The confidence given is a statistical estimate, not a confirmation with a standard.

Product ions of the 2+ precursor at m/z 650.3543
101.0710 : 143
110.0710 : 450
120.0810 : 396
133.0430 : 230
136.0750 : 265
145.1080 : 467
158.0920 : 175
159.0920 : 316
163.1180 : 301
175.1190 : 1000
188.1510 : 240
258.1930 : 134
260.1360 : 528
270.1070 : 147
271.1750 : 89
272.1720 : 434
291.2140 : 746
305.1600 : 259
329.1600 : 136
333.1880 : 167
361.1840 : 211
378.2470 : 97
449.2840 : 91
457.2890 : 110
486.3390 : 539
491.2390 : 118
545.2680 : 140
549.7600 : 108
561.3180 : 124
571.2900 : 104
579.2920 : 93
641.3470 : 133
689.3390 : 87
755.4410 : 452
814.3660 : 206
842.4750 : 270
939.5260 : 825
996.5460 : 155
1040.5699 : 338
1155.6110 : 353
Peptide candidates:
1. [+144.1021]-DTPSPGDVVLR, probability 0.99
Elemental formula: C53[13C]3H94N15[15N]O19; Calculated monoisotopic mass: 1298.6952 Da; Precursor mass error: -0.9 ppm; Bond coverage: 6 of 10; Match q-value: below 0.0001; Protein match: Bridging integrator 2 (Bin2, D3Z6Q9); Taxon: Mus musculus; Precursor neutral mass: 1298.694 Da; Order not fixed by the main ion series: P5-D7, V8-L10
Identified fragments: [(145.11, "tag ion"), (158.09, "y1-NH3"), (175.12, "y1"), (260.14, "b1"), (270.11, "int(PGD)"), (271.18, "y2-NH3"), (333.19, "a2"), (361.18, "b2"), (486.34, "y4"), (545.27, "b4"), (641.35, "parent-H2O 2+"), (755.44, "y7"), (814.37, "b7"), (842.48, "y8"), (939.53, "y9"), (1040.57, "y10")]

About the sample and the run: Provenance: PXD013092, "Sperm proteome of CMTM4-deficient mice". The sample was taken from Mus musculus. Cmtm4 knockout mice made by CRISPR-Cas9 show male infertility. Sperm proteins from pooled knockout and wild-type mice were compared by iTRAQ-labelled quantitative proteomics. For digestion, trypsin was used. MS used: Q Exactive.